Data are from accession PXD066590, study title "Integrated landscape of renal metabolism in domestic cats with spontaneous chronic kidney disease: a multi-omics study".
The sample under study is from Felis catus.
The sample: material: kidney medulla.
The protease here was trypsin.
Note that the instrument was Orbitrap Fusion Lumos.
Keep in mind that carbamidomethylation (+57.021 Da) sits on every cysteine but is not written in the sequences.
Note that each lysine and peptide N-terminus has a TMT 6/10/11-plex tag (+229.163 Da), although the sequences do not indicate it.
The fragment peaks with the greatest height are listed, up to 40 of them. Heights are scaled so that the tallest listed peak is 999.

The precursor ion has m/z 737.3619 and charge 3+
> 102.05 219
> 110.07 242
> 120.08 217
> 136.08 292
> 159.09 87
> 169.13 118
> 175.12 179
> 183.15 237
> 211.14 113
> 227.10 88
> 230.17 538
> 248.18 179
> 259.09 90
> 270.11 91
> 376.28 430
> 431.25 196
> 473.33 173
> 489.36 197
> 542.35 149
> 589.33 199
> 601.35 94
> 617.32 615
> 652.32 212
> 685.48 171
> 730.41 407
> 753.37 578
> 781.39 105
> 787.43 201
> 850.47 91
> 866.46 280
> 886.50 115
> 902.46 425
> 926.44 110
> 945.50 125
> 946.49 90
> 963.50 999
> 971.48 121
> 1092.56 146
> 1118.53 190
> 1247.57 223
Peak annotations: 175.12 [y1], 652.32 [y5], 753.37 [y6], 866.46 [y7], 963.50 [y8], 431.25 [b2], 617.32 [b3], 730.41 [b4], 787.43 [b5], 902.46 [b6], 1118.53 [b8], 1247.57 [b9], 945.50 [y8-H2O], 971.48 [b7-H2O], 589.33 [a3], 183.15 [int PL-CO], 211.14 [int PL], 227.10 [int EP], 259.09 [int EE], 102.05 [Imm-E], 120.08 [Imm-F], 159.09 [Imm-W], 230.17 [whole tag]
Peptide call: SNWLGDSEEPLTGFSWR, high, 99%
Mods: only the fixed ones
Monoisotopic mass: 2209.0643 Da
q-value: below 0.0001
Organism: Felis catus
Observed mass: 2209.064 Da
Order not fixed by the main ion series: S1-N2, S7-E8, G13-W16